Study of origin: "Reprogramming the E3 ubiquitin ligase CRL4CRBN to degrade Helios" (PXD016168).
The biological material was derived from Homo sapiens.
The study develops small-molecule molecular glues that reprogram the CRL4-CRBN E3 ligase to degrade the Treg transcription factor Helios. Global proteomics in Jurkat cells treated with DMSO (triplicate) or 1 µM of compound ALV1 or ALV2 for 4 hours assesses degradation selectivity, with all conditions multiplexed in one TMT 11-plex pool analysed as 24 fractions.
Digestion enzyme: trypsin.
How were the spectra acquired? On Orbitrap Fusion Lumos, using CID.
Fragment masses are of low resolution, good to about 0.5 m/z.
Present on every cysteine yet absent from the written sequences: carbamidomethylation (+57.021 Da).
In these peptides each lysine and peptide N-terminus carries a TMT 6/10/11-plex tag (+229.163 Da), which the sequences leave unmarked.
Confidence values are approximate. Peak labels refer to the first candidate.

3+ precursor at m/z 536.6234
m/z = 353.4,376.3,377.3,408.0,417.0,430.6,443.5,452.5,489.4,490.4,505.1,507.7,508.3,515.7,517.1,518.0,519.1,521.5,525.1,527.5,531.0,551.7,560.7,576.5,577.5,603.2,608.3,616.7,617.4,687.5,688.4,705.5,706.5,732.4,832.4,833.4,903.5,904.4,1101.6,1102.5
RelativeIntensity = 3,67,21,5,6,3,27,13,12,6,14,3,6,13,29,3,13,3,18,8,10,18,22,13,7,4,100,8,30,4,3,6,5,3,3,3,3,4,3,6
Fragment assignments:
mz,ion
353.4,y4^2
376.3,y1
377.3,y1 M+1
417.0,b5^2
443.5,b6-18^2
452.5,b6^2
489.4,y2
517.1,b7^2
531.0,prec-18^3
560.7,b8^2
576.5,y3
603.2,b3
608.3,b9-18^2
687.5,y4-18
705.5,y4
832.4,b5
903.5,b6
1101.6,b8-18
1102.5,b8-17
Rank 1: DEEQTAESIK (99%)
Modified residues: only the fixed ones; Chemical formula: C62[13C]8H116N14[15N]2O26; Explained intensity: 67%; Protein: DNA replication licensing factor MCM6 (MCM6, Q14566); Residues: 317-326; Residues whose order the peaks leave open: D1-E3, Q4-T5